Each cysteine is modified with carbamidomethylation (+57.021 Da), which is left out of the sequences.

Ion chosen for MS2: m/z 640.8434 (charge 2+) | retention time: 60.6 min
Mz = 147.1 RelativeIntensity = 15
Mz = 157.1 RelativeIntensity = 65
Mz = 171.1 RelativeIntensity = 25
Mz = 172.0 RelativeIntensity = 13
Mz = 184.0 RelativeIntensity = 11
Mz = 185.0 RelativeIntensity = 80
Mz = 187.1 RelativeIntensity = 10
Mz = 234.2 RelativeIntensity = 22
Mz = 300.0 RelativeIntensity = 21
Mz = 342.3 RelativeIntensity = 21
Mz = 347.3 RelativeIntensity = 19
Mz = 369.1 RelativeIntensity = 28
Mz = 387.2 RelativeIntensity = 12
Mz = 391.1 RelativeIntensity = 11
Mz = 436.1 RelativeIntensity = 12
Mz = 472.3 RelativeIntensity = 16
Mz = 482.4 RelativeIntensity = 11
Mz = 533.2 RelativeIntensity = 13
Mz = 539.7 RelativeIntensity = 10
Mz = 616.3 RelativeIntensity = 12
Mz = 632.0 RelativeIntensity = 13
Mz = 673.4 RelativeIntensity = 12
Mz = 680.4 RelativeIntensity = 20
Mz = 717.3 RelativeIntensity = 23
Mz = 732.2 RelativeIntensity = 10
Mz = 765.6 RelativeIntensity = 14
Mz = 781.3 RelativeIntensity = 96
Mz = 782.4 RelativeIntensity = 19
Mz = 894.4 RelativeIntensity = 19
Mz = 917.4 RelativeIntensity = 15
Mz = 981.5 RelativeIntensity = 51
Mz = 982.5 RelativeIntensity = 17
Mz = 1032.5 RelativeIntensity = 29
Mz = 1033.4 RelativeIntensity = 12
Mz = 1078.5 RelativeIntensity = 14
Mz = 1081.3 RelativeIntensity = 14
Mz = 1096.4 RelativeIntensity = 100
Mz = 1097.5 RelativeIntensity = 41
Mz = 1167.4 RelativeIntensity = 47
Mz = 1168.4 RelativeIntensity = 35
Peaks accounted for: y1 +K at 147.1 | y2 +S at 234.2 | y3 +L at 347.3 | y5 +SV at 533.2 | y6 +M(ox) at 680.4 | y7 +T at 781.3 | y7²⁺ at 391.1 | y8 +L at 894.4 | y9 +S at 981.5 | y10 +D at 1096.4 | y11 +A at 1167.4 | b2 +IA at 185.0 | b3 +D at 300.0 | b4 +S at 387.2 | y10-H2O at 1078.5 | b4-H2O at 369.1 | a2 at 157.1 | a5 at 472.3 | b5-H2O or y9-H2O²⁺ at 482.4 | precursor-H2O²⁺ at 632.0 | y7 iso1 at 782.4 | y9 iso1 at 982.5 | y10 iso1 at 1097.5 | y11 iso1 at 1168.4
Ranked matches:
#1 IADSLTM(ox)SVLSK - 99%
Molecular formula: C54H97N13O20S | Mass error: +2.3 ppm | Matched intensity: 76% | Bonds covered: 10 of 11 | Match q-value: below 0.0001 | Protein: V-type ATPase 116kDa subunit family protein (HMPREF0389_01297, D6GT59) | Protein's organism: Filifactor alocis | Precursor neutral mass: 1279.672 Da | Residues whose order the peaks leave open: S8-V9

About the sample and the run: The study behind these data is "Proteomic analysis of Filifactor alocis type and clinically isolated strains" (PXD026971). The sample derives from Filifactor alocis. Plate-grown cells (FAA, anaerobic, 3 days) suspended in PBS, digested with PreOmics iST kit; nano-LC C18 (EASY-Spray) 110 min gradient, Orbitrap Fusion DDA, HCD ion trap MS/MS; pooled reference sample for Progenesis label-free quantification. Sample conditions: material: cells; medium: fastidious anaerobe agar; time: 3 days; extract: tryptic digest (PreOmics iST). Peptides were produced with trypsin as the protease. Acquisition: HCD on Orbitrap Fusion. Fragment m/z values are accurate only to about 0.5.